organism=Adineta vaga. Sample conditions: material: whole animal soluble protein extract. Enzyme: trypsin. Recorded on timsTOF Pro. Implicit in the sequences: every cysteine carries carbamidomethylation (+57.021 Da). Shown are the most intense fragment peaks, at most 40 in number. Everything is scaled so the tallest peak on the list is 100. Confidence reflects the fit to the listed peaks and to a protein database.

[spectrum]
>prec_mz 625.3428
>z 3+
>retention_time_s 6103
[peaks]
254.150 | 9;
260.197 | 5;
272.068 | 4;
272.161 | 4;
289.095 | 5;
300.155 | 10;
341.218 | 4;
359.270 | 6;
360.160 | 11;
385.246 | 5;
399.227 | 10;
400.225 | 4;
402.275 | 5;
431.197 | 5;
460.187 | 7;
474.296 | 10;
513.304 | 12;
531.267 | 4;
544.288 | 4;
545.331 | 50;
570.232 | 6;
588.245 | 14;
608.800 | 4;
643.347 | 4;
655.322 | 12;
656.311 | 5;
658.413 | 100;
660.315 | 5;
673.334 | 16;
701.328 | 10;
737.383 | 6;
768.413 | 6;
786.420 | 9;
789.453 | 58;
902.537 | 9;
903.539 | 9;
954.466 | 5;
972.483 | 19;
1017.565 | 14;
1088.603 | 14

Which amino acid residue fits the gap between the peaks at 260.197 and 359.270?
The residue matching the gap of 99.073 is valine (V), residue mass 99.068.

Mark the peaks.
260.197 (y2 +LK), 359.270 (y3 +V), 474.296 (y4 +D), 545.331 (y5 +A), 658.413 (y6 +L), 789.453 (y7 +M), 902.537 (y8 +L), 1017.565 (y9 +D), 1088.603 (y10 +A), 272.161 (b3 +ATV), 385.246 (b4 +I), 513.304 (b5 +Q), 673.334 (b6 +C), 786.420 (b7 +L), 972.483 (b9 +AD), 254.150 (b3-H2O), 655.322 (b6-H2O), 656.311 (b6-NH3), 768.413 (b7-H2O), 954.466 (b9-H2O), 289.095 (int. QC), 300.155 (int. LAD), 341.218 (int. VIQ), 360.160 (int. DLM), 399.227 (int. LADV), 431.197 (int. ADLM), 460.187 (int. CLAD), 903.539 (y8 isotope)

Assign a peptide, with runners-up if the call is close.
ATVIQCLADLMLADVLK
Conf.: 99%

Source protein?
Golgi apparatus protein 1 (EDS130_LOCUS114, A0A813MDM3, Adineta ricciae), residues 768 to 784; number of other genes with the same peptide: 1.

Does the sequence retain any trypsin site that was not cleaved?
There are none.

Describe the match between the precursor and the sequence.
Using the theoretical m/z of 625.3424, one obtains an error of +0.7 ppm.